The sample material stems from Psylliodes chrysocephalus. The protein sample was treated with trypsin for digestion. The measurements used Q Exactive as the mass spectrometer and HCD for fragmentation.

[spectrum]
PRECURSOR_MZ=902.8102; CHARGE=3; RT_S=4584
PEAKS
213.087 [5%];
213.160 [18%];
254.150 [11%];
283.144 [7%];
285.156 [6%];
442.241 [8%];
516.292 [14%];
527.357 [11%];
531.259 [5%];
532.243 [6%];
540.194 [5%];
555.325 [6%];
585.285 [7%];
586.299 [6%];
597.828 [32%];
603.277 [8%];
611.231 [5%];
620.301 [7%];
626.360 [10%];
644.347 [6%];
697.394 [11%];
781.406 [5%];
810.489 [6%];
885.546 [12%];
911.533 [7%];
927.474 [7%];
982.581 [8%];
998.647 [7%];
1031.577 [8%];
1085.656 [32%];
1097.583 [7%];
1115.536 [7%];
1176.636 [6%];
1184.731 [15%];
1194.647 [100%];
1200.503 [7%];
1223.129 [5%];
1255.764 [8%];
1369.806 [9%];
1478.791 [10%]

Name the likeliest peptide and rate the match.
LVEDGATLQMGIGNIPDATLAALTGHK (99%)

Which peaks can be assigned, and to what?
442.241,y4
555.325,y5
626.360,y6
697.394,y7
810.489,y8
911.533,y9
982.581,y10
1097.583,y11
1194.647,y12
597.828,y12++
1478.791,y15
213.160,b2
585.285,b6
927.474,b9
1115.536,b11
1176.636,y12-H2O
781.406,b8-H2O
213.087,int PD
285.156,int IGN
Looks chimeric with: ASLYNAVSLADVQLLVK (2+, m/z 902.52): b6 620.301, y8 885.546, y10 1085.656, y11 1184.731, y12 1255.764, y13 1369.806